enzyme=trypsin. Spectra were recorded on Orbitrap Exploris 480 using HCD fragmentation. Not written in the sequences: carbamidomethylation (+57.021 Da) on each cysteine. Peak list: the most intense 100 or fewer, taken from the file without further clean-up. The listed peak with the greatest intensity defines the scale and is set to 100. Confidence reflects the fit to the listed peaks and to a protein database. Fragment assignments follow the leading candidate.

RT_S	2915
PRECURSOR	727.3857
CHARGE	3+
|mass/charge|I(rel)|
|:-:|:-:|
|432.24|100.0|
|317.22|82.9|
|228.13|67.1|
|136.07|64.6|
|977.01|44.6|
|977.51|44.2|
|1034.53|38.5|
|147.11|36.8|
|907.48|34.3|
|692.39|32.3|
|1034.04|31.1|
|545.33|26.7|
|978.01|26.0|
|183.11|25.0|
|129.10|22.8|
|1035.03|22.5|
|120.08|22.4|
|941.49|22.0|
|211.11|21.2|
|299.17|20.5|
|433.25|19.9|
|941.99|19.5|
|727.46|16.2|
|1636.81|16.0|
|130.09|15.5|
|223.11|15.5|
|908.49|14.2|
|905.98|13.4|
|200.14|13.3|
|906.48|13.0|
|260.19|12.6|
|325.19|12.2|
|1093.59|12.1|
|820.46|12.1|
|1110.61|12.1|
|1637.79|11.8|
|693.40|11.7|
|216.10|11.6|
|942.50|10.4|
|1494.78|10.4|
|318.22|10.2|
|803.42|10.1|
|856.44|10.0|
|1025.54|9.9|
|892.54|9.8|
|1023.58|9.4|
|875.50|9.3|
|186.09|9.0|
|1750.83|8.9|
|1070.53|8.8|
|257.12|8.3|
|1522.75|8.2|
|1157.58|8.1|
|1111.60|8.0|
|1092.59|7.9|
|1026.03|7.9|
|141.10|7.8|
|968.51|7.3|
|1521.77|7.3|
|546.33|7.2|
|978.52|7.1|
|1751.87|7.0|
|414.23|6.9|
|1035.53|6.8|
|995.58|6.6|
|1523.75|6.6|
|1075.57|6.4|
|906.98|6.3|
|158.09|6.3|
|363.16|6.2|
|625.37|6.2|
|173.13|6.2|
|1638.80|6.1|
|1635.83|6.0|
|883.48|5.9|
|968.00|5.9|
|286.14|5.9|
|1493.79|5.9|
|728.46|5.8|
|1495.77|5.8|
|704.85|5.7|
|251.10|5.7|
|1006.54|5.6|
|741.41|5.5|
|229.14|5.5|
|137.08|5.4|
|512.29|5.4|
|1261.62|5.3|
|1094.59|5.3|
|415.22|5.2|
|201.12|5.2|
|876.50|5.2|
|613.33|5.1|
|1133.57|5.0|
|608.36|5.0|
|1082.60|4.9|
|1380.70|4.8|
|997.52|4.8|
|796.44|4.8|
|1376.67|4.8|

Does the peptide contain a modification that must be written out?
Yes, record deamidation on N17.

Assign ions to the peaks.
120.08 is imm F; 129.10 is y1-H2O+; 130.09 is y1-NH3+; 136.07 is imm Y; 137.08 is imm Y isotope; 147.11 is y1+; 158.09 is internal NA-CO; 186.09 is internal NA; 200.14 is a2+; 211.11 is b2-NH3+; 216.10 is internal SQ; 223.11 is internal SY-CO; 228.13 is b2+; 229.14 is b2+ isotope; 251.10 is internal SY; 257.12 is internal NAA; 260.19 is y2+; 286.14 is internal IN(deam)G; 299.17 is b3+; 317.22 is y3+; 318.22 is y3+ isotope; 363.16 is internal SQF; 414.23 is y4-H2O+; 415.22 is y4-NH3+; 432.24 is y4+; 512.29 is b10++; 545.33 is y5+; 546.33 is y5+ isotope; 625.37 is b6+; 692.39 is y6+; 693.40 is y6+ isotope; 803.42 is y7-NH3+; 820.46 is y7+; 856.44 is y15++; 875.50 is b9-NH3+; 876.50 is b9-NH3+ isotope; 892.54 is b9+; 905.98 is y16++; 906.48 is y16++ isotope; 906.98 is y16++ 2nd isotope; 907.48 is y8+; 908.49 is y8+ isotope; 941.49 is y17++; 941.99 is y17++ isotope; 942.50 is y17++ 2nd isotope; 968.00 is y18-H2O++; 968.51 is y18-H2O++ isotope; 977.01 is y18++; 977.51 is y18++ isotope; 978.01 is y18++ 2nd isotope; 995.58 is a10+; 1006.54 is b10-NH3+; 1023.58 is b10+; 1034.04 is y19++; 1034.53 is y19++ isotope; 1035.03 is y19++ 2nd isotope; 1035.53 is y19++ 3rd isotope; 1070.53 is y9+; 1092.59 is b11-H2O+; 1093.59 is b11-NH3+; 1094.59 is b11-NH3+ isotope; 1110.61 is b11+; 1157.58 is y10+; 1635.83 is b15+

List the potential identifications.
INAAVRPLGMSYSQFIN(deam)GLK
Match confidence: very strong, 99%

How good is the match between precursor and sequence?
Error -4.9 ppm vs. calculated m/z 727.3893.